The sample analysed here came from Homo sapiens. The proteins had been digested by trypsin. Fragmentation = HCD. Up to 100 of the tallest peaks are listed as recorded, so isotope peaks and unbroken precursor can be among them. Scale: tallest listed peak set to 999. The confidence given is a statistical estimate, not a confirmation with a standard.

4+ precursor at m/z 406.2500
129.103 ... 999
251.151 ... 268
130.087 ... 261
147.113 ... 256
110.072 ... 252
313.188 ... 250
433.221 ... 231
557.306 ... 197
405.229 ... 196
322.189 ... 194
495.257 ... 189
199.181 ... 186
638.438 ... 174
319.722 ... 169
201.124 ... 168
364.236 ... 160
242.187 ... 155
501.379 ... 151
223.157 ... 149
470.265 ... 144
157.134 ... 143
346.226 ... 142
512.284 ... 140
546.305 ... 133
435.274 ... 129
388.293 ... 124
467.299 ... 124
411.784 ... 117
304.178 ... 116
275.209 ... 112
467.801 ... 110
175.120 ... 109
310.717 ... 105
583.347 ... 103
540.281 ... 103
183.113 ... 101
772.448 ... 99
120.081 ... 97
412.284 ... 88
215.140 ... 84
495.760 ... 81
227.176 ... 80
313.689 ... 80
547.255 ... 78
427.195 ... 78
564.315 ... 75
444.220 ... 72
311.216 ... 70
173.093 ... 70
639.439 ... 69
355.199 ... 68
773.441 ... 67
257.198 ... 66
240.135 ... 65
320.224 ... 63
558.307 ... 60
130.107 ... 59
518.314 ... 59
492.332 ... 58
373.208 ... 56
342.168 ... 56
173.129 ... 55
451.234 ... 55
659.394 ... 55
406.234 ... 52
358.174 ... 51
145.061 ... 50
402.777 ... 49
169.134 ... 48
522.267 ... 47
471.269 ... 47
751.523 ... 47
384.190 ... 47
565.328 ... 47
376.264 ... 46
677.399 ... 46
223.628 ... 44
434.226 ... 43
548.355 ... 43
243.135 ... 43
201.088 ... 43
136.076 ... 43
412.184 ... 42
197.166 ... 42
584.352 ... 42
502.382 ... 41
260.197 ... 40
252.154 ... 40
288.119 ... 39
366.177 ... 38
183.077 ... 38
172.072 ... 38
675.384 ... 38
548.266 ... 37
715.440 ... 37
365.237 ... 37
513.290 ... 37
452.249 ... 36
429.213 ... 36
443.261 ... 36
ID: LKGSGNLEAIHIIKK with an M+1 precursor - 0.85
Calculated mass: 1619.9723 Da | Matched intensity: 44% | Cleavages seen: 10 of 14 | Taxon: Homo sapiens | Neutral mass: 1620.971 Da (M+1 peak)
Annotation:
147.113,y1
275.209,y2
388.293,y3
501.379,y4
638.438,y5
319.722,y5 2+
751.523,y6
376.264,y6 2+
411.784,y7 2+
242.187,b2
443.261,b5
557.306,b6
129.103,y1-H2O
130.087,y1-NH3
257.198,y2-H2O
467.299,y8-H2O 2+
540.281,b6-NH3
322.189,internal-AIH
364.236,internal-IHI
435.274,internal-AIHI
451.234,internal-EAIH
492.332,internal-HIIK
110.072,immonium H
130.107,y1-H2O 13C
320.224,y5 2+ 13C
365.237,internal-IHI 13C
412.284,y7 2+ 13C
467.801,y8-H2O 2+ 13C
502.382,y4 13C
558.307,b6 13C
639.439,y5 13C